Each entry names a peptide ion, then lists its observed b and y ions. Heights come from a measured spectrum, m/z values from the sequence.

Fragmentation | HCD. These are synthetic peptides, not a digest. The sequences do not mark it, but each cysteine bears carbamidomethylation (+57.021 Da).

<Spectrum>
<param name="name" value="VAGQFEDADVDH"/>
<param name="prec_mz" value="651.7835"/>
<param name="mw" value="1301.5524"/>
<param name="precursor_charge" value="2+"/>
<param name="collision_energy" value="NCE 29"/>
<mass_to_charge>156.0768 171.1128 228.1343 271.1037 356.1928 370.1721 474.1907 485.1991 503.2613 538.2200 556.2361 566.7307 602.2493 671.2631 800.3057 947.3741 1075.4327 1132.4541 1203.4912</mass_to_charge>
<RelativeIntensity>23 45 8 26 16 15 5 13 4 6 23 3 6 39 48 100 3 42 14</RelativeIntensity>
<annotation>"y1" "b2" "b3" "y2" "b4" "y3" "y8 2+" "y4" "b5" "y9 2+" "y5" "y10 2+" "y11 2+" "y6" "y7" "y8" "y9" "y10" "y11"</annotation>
</Spectrum>

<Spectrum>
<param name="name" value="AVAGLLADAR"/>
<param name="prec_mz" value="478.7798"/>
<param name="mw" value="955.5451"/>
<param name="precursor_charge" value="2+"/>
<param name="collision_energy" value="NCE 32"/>
<mass_to_charge>171.1128 175.1190 242.1499 246.1561 273.1557 299.1714 329.6978 361.1830 412.2554 432.2201 545.3042 658.3882 715.4097 786.4468</mass_to_charge>
<RelativeIntensity>55 7 20 63 1 8 1 8 4 27 45 11 42 100</RelativeIntensity>
<annotation>"b2" "y1" "b3" "y2" "y5 2+" "b4" "y6 2+" "y3" "b5" "y4" "y5" "y6" "y7" "y8"</annotation>
</Spectrum>

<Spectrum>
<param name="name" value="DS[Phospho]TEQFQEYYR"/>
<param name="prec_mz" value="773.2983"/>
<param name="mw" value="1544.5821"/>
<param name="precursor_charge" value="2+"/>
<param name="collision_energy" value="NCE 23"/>
<mass_to_charge>175.1190 338.1823 501.2456 513.1229 630.2882 641.1815 715.7849 758.3468 788.2498 905.4152 1033.4738 1045.3510 1162.5164</mass_to_charge>
<RelativeIntensity>34 45 49 12 62 13 76 85 12 100 61 14 30</RelativeIntensity>
<annotation>"y1" "y2" "y3" "b4" "y4" "b5" "y10 2+" "y5" "b6" "y6" "y7" "b8" "y8"</annotation>
</Spectrum>